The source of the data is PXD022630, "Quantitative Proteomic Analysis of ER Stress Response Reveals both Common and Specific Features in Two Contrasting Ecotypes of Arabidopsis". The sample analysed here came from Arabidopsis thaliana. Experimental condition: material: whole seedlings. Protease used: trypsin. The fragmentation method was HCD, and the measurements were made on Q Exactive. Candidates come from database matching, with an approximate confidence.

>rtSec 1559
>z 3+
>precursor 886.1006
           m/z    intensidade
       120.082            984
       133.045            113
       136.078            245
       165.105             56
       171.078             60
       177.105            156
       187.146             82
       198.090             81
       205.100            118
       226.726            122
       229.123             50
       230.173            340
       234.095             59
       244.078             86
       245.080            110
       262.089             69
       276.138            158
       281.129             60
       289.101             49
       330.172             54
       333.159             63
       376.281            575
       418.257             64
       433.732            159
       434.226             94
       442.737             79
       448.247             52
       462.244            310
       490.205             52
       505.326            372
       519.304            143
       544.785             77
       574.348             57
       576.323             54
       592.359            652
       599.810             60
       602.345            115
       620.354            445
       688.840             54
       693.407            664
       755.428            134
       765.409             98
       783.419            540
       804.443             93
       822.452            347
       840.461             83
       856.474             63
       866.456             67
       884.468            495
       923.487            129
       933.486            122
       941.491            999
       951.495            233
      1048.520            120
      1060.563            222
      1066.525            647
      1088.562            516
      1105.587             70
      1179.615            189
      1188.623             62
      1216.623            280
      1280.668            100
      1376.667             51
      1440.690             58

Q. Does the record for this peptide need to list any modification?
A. Yes, list a TMT 6/10/11-plex tag on the N-terminus, carbamidomethylation on C10 and a TMT 6/10/11-plex tag on K19.

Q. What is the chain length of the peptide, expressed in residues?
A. Peptide length = 19 residues.

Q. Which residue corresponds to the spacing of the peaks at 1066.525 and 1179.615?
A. The gap comes to 113.090. The residue that fits is leucine or isoleucine (L/I), residue mass 113.084.

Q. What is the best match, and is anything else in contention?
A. (tmt)-STTTYTGFQC(cam)TIDEETSEK(tmt)
Posterior probability: 99%
Other possibilities: nothing close

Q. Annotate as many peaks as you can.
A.
941.49 b7
120.08 immonium F
693.41 y4
592.36 y3
1066.53 y7
376.28 y1
783.42 b5
1088.56 b8
884.47 b6
620.35 b4
505.33 y2
822.45 y5
230.17 cleaved tag
1216.62 b9
136.08 immonium Y
951.50 y6
1060.56 a8
1179.62 y8
276.14 internal FQ
177.11 internal GF-28
519.30 b3
755.43 a5
923.49 b7-18
933.49 y6-18
1048.52 y7-18
205.10 internal GF
602.35 b4-18
133.05 immonium C(cam)
245.08 internal DE
1280.67 y9
765.41 b5-18
804.44 y5-18
244.08 internal C(cam)T-18
262.09 internal C(cam)T
866.46 b6-18
418.26 b2
333.16 internal GFQ
856.47 a6
1188.62 a9
234.10 internal C(cam)T-28
1440.69 y10
574.35 y3-18
330.17 internal TID
490.21 internal C(cam)TID
1376.67 b10
229.12 internal ID
289.10 internal QC(cam)

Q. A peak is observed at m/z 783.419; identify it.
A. The signal at m/z 783.419 is annotated b5: the first 5 residues (STTTY), charge 1+.